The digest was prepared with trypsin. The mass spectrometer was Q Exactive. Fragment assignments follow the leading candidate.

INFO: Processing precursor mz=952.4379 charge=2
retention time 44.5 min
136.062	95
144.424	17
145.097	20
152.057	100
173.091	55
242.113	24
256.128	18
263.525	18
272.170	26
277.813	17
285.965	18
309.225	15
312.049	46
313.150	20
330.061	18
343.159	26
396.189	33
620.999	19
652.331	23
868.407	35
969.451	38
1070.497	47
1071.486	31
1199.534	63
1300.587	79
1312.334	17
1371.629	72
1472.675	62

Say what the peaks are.
652.331 -> y6+; 868.407 -> y8+; 969.451 -> y9+; 1070.497 -> y10+; 1199.534 -> y11+; 1300.587 -> y12+; 1371.629 -> y13+; 1472.675 -> y14+; 173.091 -> b2+; 242.113 -> b3-H2O+; 343.159 -> b4-H2O+; 145.097 -> a2+

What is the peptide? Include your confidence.
TASTATATETTSESTSTTR - secure

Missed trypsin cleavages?
Missed sites: 0.

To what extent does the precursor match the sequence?
With a calculated m/z of 952.4400, the error comes to -2.2 ppm.

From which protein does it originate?
GPI anchored protein, putative (AFUA_1G11220, Q4WSY3, Aspergillus fumigatus), residues 91 to 109.

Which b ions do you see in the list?
b2.